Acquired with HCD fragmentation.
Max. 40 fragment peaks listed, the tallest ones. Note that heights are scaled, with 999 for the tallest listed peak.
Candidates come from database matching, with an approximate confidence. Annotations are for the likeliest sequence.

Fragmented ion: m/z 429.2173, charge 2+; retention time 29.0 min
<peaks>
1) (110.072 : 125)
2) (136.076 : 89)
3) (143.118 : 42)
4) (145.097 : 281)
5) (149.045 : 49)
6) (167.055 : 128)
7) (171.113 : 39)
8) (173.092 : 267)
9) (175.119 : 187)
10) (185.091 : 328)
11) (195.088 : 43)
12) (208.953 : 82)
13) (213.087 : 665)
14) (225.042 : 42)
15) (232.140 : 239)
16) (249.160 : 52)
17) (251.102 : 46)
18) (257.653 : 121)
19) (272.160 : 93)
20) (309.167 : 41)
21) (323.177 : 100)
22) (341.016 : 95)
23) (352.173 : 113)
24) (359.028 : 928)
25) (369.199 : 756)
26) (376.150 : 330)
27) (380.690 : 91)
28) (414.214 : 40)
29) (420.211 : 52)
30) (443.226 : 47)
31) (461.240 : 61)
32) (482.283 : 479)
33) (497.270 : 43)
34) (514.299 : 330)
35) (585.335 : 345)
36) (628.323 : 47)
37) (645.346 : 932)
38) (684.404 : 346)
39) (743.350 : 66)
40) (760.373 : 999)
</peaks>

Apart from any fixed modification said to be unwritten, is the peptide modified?
Negative.

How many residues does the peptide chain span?
The peptide is 7 residues long.

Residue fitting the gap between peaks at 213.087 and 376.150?
The observed gap, 163.063, agrees with the residue mass of tyrosine (Y), 163.063.

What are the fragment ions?
immonium H (110.072), immonium Y (136.076), y1 (175.119), a2 (185.091), internal HG (195.088), b2 (213.087), y2 (232.140), y5++ (323.177), y3-NH3 (352.173), y3 (369.199), b3 (376.150), y6++ (380.690), internal YIH (414.214), prec-H2O++ (420.211), y4 (482.283), y5-NH3 (628.323), y5 (645.346), y6-NH3 (743.350), y6 (760.373)

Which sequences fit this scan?
PDYIHGR (prob. 99%)

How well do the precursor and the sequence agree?
Compared with the calculated m/z (429.2169), the error amounts to +1.0 ppm.

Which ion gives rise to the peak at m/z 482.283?
The ion y4 accounts for m/z 482.283: the last 4 residues (IHGR), charge 1+.

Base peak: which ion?
For m/z 760.373, the assignment is y6: the last 6 residues (DYIHGR), charge 1+.